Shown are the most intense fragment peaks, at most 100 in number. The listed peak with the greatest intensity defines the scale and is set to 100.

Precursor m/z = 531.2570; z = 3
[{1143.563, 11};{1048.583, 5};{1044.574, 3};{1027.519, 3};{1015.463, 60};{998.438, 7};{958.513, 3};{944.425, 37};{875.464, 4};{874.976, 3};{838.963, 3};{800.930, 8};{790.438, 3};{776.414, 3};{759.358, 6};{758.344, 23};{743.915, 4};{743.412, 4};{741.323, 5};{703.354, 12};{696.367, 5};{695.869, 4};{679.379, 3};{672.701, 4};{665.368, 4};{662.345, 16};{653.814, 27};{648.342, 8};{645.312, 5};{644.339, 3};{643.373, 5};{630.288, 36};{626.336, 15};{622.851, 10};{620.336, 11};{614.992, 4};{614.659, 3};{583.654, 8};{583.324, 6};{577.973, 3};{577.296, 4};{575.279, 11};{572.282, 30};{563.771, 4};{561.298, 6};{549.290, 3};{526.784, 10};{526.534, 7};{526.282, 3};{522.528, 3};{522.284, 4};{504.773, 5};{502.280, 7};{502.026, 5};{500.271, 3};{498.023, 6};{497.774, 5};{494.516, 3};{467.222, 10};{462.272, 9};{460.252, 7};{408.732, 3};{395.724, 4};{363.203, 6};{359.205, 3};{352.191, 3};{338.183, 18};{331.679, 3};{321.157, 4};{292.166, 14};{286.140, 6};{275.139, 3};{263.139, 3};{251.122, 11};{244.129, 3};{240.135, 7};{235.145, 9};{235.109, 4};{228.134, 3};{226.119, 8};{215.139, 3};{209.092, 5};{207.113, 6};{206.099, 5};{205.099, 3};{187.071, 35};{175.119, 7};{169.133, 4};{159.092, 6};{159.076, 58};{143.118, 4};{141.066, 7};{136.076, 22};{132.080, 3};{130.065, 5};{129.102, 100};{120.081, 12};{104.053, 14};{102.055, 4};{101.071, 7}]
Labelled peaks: 175.12 [y1] | 338.18 [y2] | 467.22 [y3] | 630.29 [y4] | 758.34 [y5] | 944.43 [y6] | 1015.46 [y7] | 1143.56 [y8] | 572.28 [y8^2] | 653.81 [y9^2] | 703.35 [y10^2] | 187.07 [b2] | 286.14 [b3] | 577.30 [b5] | 648.34 [b6] | 321.16 [y2-NH3] | 741.32 [y5-NH3] | 998.44 [y7-NH3] | 563.77 [y8-NH3^2] | 159.08 [a2] | 620.34 [a6] | 235.15 [int(VY-CO)] | 263.14 [int(VY)] | 292.17 [int(YK)] | 363.20 [int(YKA)] | 462.27 [int(AVYK)] | 101.07 [imm(Q)] | 102.06 [imm(E)] | 136.08 [imm(Y)] | 159.09 [imm(W)]
Proposed peptide: DAVYKAWQYEYR
ID confidence: 99%
Competing matches: none
Formula: C75H102N18O21 | Mass error: +1.6 ppm | Explained intensity: 52% | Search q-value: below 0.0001 | From protein: Large ribosomal subunit protein bL20 (rplT, B2ULJ1) | Residues whose order the peaks leave open: D1-A2

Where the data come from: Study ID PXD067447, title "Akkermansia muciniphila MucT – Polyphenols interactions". The sample was sourced from Akkermansia muciniphila ATCC BAA-835. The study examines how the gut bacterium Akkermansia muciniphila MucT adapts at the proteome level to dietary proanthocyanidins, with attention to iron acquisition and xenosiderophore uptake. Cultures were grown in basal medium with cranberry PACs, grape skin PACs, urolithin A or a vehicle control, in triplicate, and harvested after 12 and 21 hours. Sample details: strain: MucT (ATCC BAA-835); material: cells; medium: basal medium; treatment: vehicle control; time: 12 h. Digested with trypsin. Setup: Orbitrap Exploris 480, HCD.